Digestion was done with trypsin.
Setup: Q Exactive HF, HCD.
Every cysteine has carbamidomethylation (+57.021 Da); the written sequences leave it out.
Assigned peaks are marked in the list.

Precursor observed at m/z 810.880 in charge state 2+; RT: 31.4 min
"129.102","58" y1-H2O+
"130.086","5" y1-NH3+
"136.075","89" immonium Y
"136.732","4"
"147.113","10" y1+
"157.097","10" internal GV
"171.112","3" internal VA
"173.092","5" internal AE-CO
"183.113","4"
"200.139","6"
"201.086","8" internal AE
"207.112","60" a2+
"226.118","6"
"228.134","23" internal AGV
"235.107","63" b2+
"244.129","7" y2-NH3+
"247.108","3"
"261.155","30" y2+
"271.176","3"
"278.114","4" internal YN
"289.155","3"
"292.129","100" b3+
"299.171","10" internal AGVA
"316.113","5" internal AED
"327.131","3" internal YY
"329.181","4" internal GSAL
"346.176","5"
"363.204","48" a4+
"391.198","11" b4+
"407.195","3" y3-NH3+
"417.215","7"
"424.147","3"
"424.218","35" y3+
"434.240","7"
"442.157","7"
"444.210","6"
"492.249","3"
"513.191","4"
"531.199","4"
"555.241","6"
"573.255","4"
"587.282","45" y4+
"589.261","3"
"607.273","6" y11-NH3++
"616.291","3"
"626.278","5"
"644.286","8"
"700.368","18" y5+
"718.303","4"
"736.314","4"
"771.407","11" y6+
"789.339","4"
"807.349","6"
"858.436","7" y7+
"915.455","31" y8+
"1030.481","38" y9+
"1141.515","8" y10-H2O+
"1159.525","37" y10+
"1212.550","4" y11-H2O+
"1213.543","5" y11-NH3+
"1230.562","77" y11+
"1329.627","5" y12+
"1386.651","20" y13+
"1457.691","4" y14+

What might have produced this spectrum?
1) YAGVAEDGSALYYNK - 99%